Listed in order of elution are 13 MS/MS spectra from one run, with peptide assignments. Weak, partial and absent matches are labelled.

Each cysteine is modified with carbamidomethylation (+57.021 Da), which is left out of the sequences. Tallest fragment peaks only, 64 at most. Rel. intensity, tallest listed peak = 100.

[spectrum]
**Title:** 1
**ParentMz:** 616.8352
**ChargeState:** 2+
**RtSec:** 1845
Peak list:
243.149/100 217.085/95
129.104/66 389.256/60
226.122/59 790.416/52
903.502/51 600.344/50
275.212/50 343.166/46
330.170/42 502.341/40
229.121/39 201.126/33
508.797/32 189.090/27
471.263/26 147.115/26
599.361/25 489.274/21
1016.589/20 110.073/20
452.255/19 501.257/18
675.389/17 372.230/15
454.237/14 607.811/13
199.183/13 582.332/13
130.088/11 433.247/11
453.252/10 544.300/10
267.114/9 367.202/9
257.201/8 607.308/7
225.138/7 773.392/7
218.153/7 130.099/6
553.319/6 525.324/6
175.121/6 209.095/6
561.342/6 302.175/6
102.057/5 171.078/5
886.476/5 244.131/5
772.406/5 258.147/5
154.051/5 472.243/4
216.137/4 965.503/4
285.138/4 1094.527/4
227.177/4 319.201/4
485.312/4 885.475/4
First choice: SEIIDNKNTAK
Posterior probability: 99%
Bonds covered: 9 of 10
Stretches of unproven order: S1-E2
Fragment annotation: 147.115 is y1; 218.153 is y2; 319.201 is y3; 433.247 is y4; 561.342 is y5; 675.389 is y6; 790.416 is y7; 903.502 is y8; 452.255 is y8++; 1016.589 is y9; 508.797 is y9++; 217.085 is b2; 330.170 is b3; 129.104 is y1-H2O; 130.088 is y1-NH3; 201.126 is y2-NH3; 772.406 is y7-H2O; 773.392 is y7-NH3; 886.476 is y8-NH3; 189.090 is a2; 302.175 is a3; 343.166 is IDN internal; 471.263 is IDNK internal; 102.057 is imm. E

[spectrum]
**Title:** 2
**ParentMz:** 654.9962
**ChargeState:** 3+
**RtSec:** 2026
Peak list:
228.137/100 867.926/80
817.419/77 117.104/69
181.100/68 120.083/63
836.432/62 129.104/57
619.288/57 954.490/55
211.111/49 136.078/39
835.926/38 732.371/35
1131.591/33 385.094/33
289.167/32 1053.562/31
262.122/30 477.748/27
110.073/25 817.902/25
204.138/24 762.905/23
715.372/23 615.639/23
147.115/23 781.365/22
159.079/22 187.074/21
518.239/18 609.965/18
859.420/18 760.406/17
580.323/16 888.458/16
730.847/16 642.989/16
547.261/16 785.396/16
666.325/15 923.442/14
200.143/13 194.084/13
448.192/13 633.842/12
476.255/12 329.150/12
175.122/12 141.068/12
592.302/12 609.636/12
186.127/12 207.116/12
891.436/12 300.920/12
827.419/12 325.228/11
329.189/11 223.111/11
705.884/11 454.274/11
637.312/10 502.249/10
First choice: VQTGM(+15.99)YNVVHGGNLNGTGK selected as M+1
Posterior probability: 99%
Bonds covered: 10 of 18
Stretches of unproven order: V1-Q2, G4-M5, N7-V8, H10-G11, G12-L14, N15-T17
Fragment annotation: 147.115 is y1; 204.138 is y2; 476.255 is y5; 760.406 is y8; 954.490 is y10; 477.748 is y10++; 1053.562 is y11; 633.842 is y13++; 715.372 is y14++; 867.926 is y17++; 228.137 is b2; 329.189 is b3; 129.104 is y1-H2O; 186.127 is y2-H2O; 835.926 is y17-CH4SO++; 859.420 is y17-NH3++; 923.442 is y18-NH3++; 211.111 is b2-NH3; 200.143 is a2; 110.073 is imm. H; 136.078 is imm. Y; 836.432 is y17-CH4SO++ iso1

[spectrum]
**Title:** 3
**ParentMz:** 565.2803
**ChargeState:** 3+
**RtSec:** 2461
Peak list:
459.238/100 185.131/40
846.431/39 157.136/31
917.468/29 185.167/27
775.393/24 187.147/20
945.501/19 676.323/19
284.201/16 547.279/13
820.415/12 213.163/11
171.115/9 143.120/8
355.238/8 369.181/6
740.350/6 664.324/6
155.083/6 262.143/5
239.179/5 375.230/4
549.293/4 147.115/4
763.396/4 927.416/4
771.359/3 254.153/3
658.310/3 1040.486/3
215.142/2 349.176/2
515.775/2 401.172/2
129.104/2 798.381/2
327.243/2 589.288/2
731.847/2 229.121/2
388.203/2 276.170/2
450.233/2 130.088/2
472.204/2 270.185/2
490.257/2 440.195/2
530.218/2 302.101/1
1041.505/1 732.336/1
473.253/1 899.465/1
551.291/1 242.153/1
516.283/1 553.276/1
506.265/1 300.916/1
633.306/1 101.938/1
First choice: TINTSHIEYETETR
Posterior probability: 70%
Fragment annotation: 276.170 is y2; 506.265 is y4; 798.381 is y6; 927.416 is y7; 589.288 is y9++; 740.350 is y12++; 215.142 is b2; 1041.505 is b9-H2O; 187.147 is a2

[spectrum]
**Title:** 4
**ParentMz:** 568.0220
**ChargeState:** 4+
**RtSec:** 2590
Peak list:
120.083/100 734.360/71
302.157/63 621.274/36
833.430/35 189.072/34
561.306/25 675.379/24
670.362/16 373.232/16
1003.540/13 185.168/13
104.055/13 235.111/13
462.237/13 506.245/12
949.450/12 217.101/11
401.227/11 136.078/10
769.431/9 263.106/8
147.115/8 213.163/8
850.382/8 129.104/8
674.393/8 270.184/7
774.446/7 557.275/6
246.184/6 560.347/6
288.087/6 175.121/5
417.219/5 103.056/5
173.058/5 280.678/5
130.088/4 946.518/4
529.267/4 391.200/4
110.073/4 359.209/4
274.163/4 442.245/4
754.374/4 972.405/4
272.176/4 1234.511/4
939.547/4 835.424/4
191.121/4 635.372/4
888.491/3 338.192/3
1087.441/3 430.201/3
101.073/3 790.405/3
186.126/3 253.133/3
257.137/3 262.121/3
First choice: FDGDVEVHDGYFNVN(+0.98)GKEVK
Posterior probability: 90%
Bonds covered: 9 of 19
Stretches of unproven order: F1-D2, G3-V7, H8-Y11, G16-E18
Fragment annotation: 147.115 is y1; 246.184 is y2; 560.347 is y5; 280.678 is y5++; 675.379 is y6; 338.192 is y6++; 774.446 is y7; 888.491 is y8; 754.374 is y13++; 263.106 is b2; 1234.511 is b11; 129.104 is y1-H2O; 130.088 is y1-NH3; 235.111 is a2; 288.087 is DGD internal; 430.201 is N(+0.98)GKE internal; 110.073 is imm. H; 120.083 is imm. F; 136.078 is imm. Y

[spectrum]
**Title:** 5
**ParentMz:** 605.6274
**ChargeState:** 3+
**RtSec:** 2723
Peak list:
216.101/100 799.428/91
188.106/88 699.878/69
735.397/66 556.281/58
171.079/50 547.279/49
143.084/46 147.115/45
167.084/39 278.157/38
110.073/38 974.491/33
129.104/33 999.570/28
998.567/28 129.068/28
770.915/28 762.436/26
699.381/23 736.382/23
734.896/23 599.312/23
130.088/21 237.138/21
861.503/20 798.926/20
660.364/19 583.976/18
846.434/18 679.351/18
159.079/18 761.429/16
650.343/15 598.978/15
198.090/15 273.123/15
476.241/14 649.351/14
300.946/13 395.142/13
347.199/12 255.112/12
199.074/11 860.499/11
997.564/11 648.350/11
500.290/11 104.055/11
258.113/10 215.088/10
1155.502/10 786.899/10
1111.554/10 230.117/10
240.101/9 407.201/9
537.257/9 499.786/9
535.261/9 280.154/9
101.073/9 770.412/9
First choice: E(-18.01)MTNFVHGADALAEAEK
Posterior probability: 65%
Runners-up: EMT(-18.01)NFVHGADALAEAEK [20%]
Positional isomers that this scan does not fully resolve.
Fragment annotation for the leading candidate: 147.115 is y1; 347.199 is y3; 476.241 is y4; 547.279 is y5; 660.364 is y6; 846.434 is y8; 974.491 is y10; 1111.554 is y11; 556.281 is y11++; 679.351 is y13++; 786.899 is y15++; 1155.502 is b11; 129.104 is y1-H2O; 130.088 is y1-NH3; 215.088 is a2; 258.113 is ADA internal; 104.055 is imm. M; 110.073 is imm. H

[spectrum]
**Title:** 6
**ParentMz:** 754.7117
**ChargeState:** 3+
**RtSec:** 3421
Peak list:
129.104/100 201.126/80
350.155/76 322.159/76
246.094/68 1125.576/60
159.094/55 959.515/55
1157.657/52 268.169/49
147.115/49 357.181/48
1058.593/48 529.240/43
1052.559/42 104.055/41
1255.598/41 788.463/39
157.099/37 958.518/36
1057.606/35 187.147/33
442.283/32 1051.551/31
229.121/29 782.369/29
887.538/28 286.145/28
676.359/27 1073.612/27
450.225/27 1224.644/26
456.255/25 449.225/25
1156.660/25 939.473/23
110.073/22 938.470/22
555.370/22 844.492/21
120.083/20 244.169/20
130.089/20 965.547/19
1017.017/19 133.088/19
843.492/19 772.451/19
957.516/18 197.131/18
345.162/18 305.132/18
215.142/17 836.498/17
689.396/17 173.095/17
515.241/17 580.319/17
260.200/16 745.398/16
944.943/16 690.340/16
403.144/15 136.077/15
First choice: DLDEDKGFHMWVVSDNLLK selected as M+1
Posterior probability: 99%
Bonds covered: 10 of 18
Stretches of unproven order: D1-L2, D3-H9, S14-D15
Fragment annotation: 147.115 is y1; 260.200 is y2; 187.147 is y3++; 244.169 is y4++; 689.396 is y6; 788.463 is y7; 887.538 is y8; 1073.612 is y9; 1017.017 is y17++; 229.121 is b2; 529.240 is b9++; 129.104 is y1-H2O; 130.089 is y1-NH3; 201.126 is a2; 104.055 is imm. M; 110.073 is imm. H; 120.083 is imm. F; 159.094 is imm. W

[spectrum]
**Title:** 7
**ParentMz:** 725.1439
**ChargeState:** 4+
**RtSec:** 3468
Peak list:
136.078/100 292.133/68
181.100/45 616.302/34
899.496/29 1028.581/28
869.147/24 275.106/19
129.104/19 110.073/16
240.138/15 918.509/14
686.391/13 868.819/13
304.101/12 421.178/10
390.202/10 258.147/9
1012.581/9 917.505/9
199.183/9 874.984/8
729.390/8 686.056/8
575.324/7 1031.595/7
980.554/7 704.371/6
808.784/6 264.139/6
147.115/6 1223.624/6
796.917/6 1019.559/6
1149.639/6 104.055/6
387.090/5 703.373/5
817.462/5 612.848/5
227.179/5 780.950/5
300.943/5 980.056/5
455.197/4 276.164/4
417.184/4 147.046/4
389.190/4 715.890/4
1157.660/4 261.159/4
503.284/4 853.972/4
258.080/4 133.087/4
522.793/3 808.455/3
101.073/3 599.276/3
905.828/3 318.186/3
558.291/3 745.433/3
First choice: YQYQEKPPIGMAVLQHIGLLPENEK selected as M+2
Posterior probability: 98%
Bonds covered: 14 of 24
Stretches of unproven order: Y1-Q2, Q4-K6, P8-I9, G10-M11, V13-Q15, G18-L19, P21-E22, N23-E24
Fragment annotation: 147.115 is y1; 390.202 is y3; 616.302 is y5; 729.390 is y6; 899.496 is y8; 1012.581 is y9; 1149.639 is y10; 575.324 is y10++; 745.433 is y13++; 780.950 is y14++; 874.984 is y16++; 980.056 is y18++; 1028.581 is y19++; 686.056 is y19+++; 868.819 is y23+++; 292.133 is b2; 455.197 is b3; 129.104 is y1-H2O; 258.147 is y2-H2O; 599.276 is y5-NH3; 275.106 is b2-NH3; 264.139 is a2; 199.183 is LL-CO internal; 227.179 is LL internal; 421.178 is YQE internal; 101.073 is imm. Q; 104.055 is imm. M; 110.073 is imm. H; 136.078 is imm. Y; 686.391 is y19+++ iso1; 869.147 is y23+++ iso1; 980.554 is y18++ iso1

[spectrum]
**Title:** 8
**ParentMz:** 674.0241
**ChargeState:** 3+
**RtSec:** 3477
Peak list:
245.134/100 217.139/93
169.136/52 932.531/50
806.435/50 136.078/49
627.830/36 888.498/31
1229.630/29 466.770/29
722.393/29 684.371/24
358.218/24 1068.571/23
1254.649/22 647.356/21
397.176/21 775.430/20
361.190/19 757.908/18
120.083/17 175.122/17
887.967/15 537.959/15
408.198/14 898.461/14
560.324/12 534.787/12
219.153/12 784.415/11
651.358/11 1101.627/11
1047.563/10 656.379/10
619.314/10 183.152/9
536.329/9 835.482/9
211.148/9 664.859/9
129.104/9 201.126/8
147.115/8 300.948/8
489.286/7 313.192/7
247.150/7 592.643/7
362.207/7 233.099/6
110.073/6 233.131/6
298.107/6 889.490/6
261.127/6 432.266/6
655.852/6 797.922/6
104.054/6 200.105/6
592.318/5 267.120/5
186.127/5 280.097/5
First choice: LMYPFIWGLNHSAGAVSR selected as M+1
Posterior probability: 99%
Bonds covered: 13 of 17
Stretches of unproven order: L1-M2, G8-L9, A15-S17
Fragment annotation: 175.122 is y1; 432.266 is y4; 489.286 is y5; 560.324 is y6; 647.356 is y7; 784.415 is y8; 898.461 is y9; 1068.571 is y11; 534.787 is y11++; 1254.649 is y12; 627.830 is y12++; 684.371 is y13++; 757.908 is y14++; 806.435 is y15++; 537.959 is y15+++; 887.967 is y16++; 592.318 is y16+++; 245.134 is b2; 408.198 is b3; 619.314 is y12-NH3++; 797.922 is y15-NH3++; 217.139 is a2; 200.105 is AGA internal; 233.131 is YP-CO internal; 261.127 is YP internal; 358.218 is PFI internal; 104.054 is imm. M; 110.073 is imm. H; 120.083 is imm. F; 136.078 is imm. Y

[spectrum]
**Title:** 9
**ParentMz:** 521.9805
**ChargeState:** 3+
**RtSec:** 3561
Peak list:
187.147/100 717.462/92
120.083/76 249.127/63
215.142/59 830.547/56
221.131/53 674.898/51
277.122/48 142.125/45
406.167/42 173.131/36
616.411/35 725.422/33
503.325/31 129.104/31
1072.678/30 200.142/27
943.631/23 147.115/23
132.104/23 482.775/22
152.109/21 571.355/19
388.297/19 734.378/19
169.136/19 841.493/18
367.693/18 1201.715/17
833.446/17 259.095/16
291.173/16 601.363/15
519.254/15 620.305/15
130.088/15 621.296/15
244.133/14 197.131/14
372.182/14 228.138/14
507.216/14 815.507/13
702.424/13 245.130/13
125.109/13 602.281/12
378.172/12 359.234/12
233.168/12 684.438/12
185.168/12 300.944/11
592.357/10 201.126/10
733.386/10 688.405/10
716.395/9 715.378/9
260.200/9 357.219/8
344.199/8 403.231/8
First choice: LTFEELLTLDKIK selected as M+1
Posterior probability: 99%
Bonds covered: 12 of 12
Stretches of unproven order: none
Fragment annotation: 147.115 is y1; 260.200 is y2; 388.297 is y3; 503.325 is y4; 616.411 is y5; 717.462 is y6; 359.234 is y6++; 830.547 is y7; 943.631 is y8; 1072.678 is y9; 1201.715 is y10; 601.363 is y10++; 674.898 is y11++; 725.422 is y12++; 215.142 is b2; 620.305 is b5; 733.386 is b6; 129.104 is y1-H2O; 130.088 is y1-NH3; 592.357 is y10-H2O++; 197.131 is b2-H2O; 344.199 is b3-H2O; 715.378 is b6-H2O; 187.147 is a2; 221.131 is TF-CO internal; 244.133 is DK internal; 249.127 is TF internal; 259.095 is EE internal; 277.122 is FE internal; 357.219 is LDK internal; 372.182 is EEL internal; 378.172 is TFE internal; 406.167 is FEE internal; 507.216 is TFEE internal; 519.254 is FEEL internal; 120.083 is imm. F

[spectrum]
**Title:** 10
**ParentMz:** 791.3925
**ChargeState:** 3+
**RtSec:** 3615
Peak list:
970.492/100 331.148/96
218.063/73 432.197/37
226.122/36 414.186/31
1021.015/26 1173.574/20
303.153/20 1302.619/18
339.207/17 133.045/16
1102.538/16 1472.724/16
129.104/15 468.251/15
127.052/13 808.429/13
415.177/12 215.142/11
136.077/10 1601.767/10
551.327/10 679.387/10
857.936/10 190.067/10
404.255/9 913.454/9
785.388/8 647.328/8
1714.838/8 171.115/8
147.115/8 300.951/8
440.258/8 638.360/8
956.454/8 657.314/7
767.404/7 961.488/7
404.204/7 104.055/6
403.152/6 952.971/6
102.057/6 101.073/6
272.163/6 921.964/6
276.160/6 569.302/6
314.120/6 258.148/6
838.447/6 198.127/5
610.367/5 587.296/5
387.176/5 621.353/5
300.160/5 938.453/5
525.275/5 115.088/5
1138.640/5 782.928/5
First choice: CGLTPQLEGLEAMYEQFKEK selected as M+1
Posterior probability: 99%
Bonds covered: 17 of 19
Stretches of unproven order: C1-G2, M13-Y14
Fragment annotation: 147.115 is y1; 276.160 is y2; 404.255 is y3; 551.327 is y4; 679.387 is y5; 808.429 is y6; 1102.538 is y8; 1173.574 is y9; 587.296 is y9++; 1302.619 is y10; 1472.724 is y12; 1601.767 is y13; 857.936 is y14++; 921.964 is y15++; 970.492 is y16++; 1021.015 is y17++; 218.063 is b2; 331.148 is b3; 432.197 is b4; 657.314 is b6; 956.454 is b9; 129.104 is y1-H2O; 258.148 is y2-H2O; 913.454 is y15-NH3++; 961.488 is y16-H2O++; 414.186 is b4-H2O; 938.453 is b9-H2O; 133.045 is a1; 190.067 is a2; 303.153 is a3; 404.204 is a4; 785.388 is precursor-NH3+++; 171.115 is GL internal; 198.127 is PQ-CO internal; 215.142 is LT internal; 226.122 is PQ internal; 272.163 is GLT internal; 300.160 is LEG internal; 339.207 is PQL internal; 440.258 is LTPQ internal; 468.251 is PQLE internal; 525.275 is PQLEG internal; 638.360 is PQLEGL internal; 101.073 is imm. Q; 102.057 is imm. E; 104.055 is imm. M; 136.077 is imm. Y

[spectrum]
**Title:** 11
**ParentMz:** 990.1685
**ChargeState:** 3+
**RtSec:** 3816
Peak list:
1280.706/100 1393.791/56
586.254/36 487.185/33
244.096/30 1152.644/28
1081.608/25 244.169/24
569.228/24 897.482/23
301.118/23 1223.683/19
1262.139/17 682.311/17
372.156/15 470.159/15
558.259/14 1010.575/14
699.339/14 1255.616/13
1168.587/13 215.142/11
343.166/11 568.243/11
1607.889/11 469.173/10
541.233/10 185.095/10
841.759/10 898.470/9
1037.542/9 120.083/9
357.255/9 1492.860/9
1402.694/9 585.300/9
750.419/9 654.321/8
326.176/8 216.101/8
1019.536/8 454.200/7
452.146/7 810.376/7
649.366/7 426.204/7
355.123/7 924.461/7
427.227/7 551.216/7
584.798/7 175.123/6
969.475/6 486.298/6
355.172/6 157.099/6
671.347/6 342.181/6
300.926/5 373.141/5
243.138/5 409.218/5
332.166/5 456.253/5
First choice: EITTPEQMSAVEAYIEEVSLKTDLDR selected as M+1
Posterior probability: 45%
Fragment annotation: 1019.536 is y18++; 1262.139 is y22++; 243.138 is b2; 326.176 is b3-H2O; 427.227 is b4-H2O; 215.142 is a2

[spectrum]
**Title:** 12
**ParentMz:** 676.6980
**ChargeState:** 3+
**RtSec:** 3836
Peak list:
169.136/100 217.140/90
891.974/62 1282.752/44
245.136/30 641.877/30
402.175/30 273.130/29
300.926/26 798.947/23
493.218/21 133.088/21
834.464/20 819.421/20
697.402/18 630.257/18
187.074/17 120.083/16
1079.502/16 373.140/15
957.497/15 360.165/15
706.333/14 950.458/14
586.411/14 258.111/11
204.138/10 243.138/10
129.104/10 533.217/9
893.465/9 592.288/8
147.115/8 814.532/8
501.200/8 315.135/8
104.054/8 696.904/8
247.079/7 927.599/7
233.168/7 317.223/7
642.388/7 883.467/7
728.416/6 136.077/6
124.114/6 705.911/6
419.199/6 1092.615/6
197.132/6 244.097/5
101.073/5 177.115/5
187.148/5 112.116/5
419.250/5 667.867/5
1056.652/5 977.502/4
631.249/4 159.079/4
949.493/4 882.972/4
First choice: LMDAGEQPEEILDRLLGK selected as M+1
Posterior probability: 99%
Bonds covered: 12 of 17
Stretches of unproven order: G5-E6, P8-E9, E10-I11, L12-D13, R14-L15
Fragment annotation: 147.115 is y1; 204.138 is y2; 317.223 is y3; 586.411 is y5; 814.532 is y7; 1056.652 is y9; 1282.752 is y11; 641.877 is y11++; 705.911 is y12++; 798.947 is y14++; 834.464 is y15++; 891.974 is y16++; 957.497 is y17++; 245.136 is b2; 360.165 is b3; 129.104 is y1-H2O; 696.904 is y12-H2O++; 697.402 is y12-NH3++; 882.972 is y16-H2O++; 883.467 is y16-NH3++; 217.140 is a2; 159.079 is DA-CO internal; 187.074 is DA internal; 243.138 is EI internal; 244.097 is DAG internal; 247.079 is MD internal; 258.111 is EQ internal; 315.135 is GEQ internal; 373.140 is DAGE internal; 101.073 is imm. Q; 104.054 is imm. M

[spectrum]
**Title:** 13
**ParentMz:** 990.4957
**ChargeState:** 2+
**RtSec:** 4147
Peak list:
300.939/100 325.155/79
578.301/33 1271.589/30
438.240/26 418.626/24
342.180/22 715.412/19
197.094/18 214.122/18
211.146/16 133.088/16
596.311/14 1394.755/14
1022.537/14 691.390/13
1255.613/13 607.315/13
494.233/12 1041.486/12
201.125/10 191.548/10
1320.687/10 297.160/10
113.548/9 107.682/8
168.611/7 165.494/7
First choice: none found

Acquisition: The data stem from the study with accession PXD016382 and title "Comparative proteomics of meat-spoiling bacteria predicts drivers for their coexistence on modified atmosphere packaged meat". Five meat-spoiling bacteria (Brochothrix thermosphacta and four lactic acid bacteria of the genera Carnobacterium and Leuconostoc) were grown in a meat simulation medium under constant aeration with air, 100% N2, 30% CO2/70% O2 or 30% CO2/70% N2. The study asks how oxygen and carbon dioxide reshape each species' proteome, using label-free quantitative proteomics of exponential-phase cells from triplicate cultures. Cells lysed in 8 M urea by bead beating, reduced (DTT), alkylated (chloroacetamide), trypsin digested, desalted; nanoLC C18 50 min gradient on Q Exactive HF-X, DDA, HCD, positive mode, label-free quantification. Recorded for this sample: material: bacterial cells; medium: meat simulation medium; time: exponential growth phase. The protease here was trypsin. MS2 spectra: HCD, acquired on Q Exactive HF-X.